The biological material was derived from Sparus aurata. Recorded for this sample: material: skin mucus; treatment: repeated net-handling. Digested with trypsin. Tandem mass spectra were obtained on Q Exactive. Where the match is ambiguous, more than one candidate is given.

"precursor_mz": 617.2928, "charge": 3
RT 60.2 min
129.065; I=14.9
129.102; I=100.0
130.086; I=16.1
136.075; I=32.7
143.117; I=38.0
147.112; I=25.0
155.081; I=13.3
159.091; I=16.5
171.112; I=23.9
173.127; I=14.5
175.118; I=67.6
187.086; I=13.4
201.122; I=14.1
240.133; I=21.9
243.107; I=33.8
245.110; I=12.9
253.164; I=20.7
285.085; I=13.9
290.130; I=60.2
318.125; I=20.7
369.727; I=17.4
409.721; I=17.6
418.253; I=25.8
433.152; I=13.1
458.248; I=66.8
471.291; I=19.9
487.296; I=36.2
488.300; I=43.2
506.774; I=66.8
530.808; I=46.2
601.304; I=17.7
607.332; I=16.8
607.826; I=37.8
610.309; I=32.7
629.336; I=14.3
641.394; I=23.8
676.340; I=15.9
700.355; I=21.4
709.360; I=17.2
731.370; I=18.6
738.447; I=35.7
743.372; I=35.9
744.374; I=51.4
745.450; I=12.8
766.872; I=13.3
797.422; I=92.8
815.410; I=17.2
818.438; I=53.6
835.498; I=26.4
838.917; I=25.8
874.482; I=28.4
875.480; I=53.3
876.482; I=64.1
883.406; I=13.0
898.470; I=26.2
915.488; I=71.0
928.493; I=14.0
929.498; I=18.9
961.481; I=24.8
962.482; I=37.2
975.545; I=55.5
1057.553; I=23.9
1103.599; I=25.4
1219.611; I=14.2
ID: MWDPTPSHTPAGAATPGR (fairly confident)
Calculated monoisotopic mass: 1848.8577 Da
Mass error: -0.6 ppm
Share of listed intensity explained: 22%
Backbone bonds with an ion: 7 of 17
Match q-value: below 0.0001
Protein: Splicing factor 3B subunit 1 (SF3B1, A0A671YK81)
Protein's organism: Sparus aurata
Precursor neutral mass: 1848.857 Da
Order not fixed by the main ion series: M1-W2, P4-T5, P6-H8, P10-A11, G12-G17
Peak annotations:
immonium W 159.091
y(1) 175.118
a(2) 290.130
b(2) 318.125
b(3) 433.152
y(13)-H2O²⁺ 601.304
y(13)²⁺ 610.309
y(7) 629.336
y(15)-H2O²⁺ 700.355
y(15)²⁺ 709.360
y(16)²⁺ 766.872
y(9) 797.422
y(10) 898.470
y(13) 1219.611